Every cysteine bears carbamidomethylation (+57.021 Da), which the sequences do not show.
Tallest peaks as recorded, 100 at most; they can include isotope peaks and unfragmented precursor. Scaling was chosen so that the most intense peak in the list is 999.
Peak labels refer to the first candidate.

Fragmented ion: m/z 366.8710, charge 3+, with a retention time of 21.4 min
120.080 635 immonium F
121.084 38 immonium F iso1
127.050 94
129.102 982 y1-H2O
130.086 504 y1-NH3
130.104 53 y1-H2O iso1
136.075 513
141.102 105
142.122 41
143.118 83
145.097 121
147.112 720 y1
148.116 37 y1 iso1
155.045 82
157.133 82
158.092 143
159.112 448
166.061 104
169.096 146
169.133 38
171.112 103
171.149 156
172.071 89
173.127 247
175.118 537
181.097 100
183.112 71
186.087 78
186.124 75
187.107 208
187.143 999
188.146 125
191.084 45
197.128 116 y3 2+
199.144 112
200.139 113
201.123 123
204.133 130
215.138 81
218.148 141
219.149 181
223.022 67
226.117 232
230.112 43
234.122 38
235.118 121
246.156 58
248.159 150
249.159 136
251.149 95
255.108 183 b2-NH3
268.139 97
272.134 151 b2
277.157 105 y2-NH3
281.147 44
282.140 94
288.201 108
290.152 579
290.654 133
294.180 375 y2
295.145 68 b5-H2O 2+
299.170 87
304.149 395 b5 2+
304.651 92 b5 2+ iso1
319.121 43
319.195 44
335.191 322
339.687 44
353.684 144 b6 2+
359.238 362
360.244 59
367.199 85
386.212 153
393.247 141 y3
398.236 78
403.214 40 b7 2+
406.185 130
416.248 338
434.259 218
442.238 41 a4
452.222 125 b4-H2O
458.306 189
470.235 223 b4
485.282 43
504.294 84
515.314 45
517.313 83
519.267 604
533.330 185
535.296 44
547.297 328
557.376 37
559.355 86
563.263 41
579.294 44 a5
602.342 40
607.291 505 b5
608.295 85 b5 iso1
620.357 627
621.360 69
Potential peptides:
#1 DRPTHVVFK (confident, 99%)
Molecular formula: C50H79N15O13
Source protein: Inhibitor of Bruton tyrosine kinase (Ibtk, Q6ZPR6)
Protein positions: 129-137
Precursor neutral mass: 1097.591 Da
Order not shown by the fragments: D1-R2, P3-T4

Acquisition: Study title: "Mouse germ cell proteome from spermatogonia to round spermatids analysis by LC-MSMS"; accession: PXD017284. Taxonomy: Mus musculus. Sample details: material: male germ cells; fraction: fraction 3. The proteins underwent trypsin digestion. Mass spectrometer Q Exactive HF, fragmentation HCD.